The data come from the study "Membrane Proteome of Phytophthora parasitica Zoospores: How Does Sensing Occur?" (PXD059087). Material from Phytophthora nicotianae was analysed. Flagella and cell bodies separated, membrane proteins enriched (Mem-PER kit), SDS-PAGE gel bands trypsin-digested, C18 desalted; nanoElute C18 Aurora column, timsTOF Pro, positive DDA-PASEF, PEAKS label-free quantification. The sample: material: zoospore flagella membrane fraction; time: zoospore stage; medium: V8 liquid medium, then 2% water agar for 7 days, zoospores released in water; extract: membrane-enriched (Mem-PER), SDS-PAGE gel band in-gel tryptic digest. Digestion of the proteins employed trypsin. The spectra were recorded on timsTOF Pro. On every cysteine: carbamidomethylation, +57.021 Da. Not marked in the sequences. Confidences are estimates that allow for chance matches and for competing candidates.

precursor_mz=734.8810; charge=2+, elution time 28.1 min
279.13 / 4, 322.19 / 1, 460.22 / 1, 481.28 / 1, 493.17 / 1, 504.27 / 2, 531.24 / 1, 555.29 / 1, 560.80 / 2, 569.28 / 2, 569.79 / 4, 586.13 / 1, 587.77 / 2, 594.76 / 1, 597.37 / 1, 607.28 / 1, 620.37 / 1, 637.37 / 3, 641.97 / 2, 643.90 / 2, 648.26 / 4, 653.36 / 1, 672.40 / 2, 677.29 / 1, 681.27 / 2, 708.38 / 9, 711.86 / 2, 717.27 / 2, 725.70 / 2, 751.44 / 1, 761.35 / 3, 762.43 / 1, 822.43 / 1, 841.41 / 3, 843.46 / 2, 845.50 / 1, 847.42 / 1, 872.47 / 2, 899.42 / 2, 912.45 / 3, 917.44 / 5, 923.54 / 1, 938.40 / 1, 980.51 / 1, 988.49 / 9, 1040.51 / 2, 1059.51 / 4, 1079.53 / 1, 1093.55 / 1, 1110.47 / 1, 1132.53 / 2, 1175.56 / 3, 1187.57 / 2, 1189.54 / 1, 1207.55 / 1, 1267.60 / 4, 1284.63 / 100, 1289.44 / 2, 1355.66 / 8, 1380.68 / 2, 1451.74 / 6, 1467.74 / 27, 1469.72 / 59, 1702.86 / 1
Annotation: 648.26 y5 | 761.35 y6 | 917.44 y8 | 988.49 y9 | 1059.51 y10 | 1187.57 y11 | 1284.63 y12 | 1355.66 y13 | 481.28 b5 | 899.42 y8-H2O | 1267.60 y12-NH3
Putative IDs:
1. LAPQAAGVIHTDFE: 0.99
Modified residues: none
Molecular formula: C66H101N17O21
Mass error: +7.9 ppm
Share of listed intensity explained: 44%
Bond coverage: 8 of 13
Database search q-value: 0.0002
Measured neutral mass: 1467.747 Da
Specificity: one end was not made by the enzyme
Order not shown by the fragments: G7-V8, H10-E14